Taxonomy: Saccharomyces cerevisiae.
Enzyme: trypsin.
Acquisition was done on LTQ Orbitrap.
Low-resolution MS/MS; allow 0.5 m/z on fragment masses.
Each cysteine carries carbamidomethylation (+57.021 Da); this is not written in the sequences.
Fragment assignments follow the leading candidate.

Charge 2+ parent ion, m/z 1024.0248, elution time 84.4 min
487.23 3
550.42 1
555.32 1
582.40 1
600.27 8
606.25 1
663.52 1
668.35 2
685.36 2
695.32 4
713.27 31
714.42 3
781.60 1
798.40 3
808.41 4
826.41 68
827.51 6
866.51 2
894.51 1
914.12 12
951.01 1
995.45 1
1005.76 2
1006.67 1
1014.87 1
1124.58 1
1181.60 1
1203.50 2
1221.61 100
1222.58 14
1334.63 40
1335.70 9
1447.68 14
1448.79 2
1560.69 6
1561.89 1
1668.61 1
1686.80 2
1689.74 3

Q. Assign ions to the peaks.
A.
- y8, 866.51
- y11, 1221.61
- y12, 1334.63
- y13, 1447.68
- y14, 1560.69
- y15, 1689.74
- y16(2+), 914.12
- b4, 487.23
- b5, 600.27
- b6, 713.27
- b7, 826.41
- b10, 1181.60
- b15, 1686.80
- y11-H2O, 1203.50
- b6-H2O, 695.32
- b7-H2O, 808.41
- a7, 798.40
- b6+i, 714.42
- b7+i, 827.51
- y11+i, 1222.58
- y12+i, 1335.70
- y13+i, 1448.79

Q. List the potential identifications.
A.
1. YGHELIIPEESMSSITLK (confidence 0.99)